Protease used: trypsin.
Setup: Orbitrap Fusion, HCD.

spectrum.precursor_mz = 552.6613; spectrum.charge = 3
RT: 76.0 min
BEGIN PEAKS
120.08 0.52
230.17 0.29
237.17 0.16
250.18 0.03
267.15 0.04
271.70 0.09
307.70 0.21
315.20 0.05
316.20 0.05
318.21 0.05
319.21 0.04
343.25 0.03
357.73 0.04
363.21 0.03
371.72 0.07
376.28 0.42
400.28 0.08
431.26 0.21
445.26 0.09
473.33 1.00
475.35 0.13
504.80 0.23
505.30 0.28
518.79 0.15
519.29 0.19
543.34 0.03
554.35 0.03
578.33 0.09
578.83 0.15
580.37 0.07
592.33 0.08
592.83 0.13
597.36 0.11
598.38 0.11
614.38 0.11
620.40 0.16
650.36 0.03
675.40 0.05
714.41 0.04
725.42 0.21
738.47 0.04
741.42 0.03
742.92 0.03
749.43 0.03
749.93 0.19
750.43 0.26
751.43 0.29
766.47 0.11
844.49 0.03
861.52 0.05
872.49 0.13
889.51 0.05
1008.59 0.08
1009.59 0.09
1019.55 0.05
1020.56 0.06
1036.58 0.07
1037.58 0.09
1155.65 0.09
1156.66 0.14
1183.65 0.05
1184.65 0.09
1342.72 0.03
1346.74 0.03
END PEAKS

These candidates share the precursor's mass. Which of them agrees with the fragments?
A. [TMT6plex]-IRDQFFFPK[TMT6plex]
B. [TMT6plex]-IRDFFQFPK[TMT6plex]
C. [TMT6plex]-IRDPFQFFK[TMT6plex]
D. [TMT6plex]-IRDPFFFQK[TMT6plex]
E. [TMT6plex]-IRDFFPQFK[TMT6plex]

A = [TMT6plex]-IRDQFFFPK[TMT6plex]. Tally of matched b and y ions: 15 for A, 12 for B, 5 for C, 5 for D and 5 for E.

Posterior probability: 99%
Peak annotations: imm F 120.08; cleaved tag 230.17; y2++ 237.17; b2++ 250.18; b3++ 307.70; b1+ 343.25; b4-NH3++ 363.21; b4++ 371.72; y1+ 376.28; b5++ 445.26; y2+ 473.33; b6++ 518.79; b6++ isotope 519.29; b7++ 592.33; b3-NH3+ 597.36; b3+ 614.38; y3+ 620.40; b4-NH3+ 725.42; a5+ 861.52; b5-NH3+ 872.49; b5+ 889.51; a6+ 1008.59; a6+ isotope 1009.59; b6-NH3+ 1019.55; b6-NH3+ isotope 1020.56; b6+ 1036.58; b6+ isotope 1037.58; a7+ 1155.65; b7+ 1183.65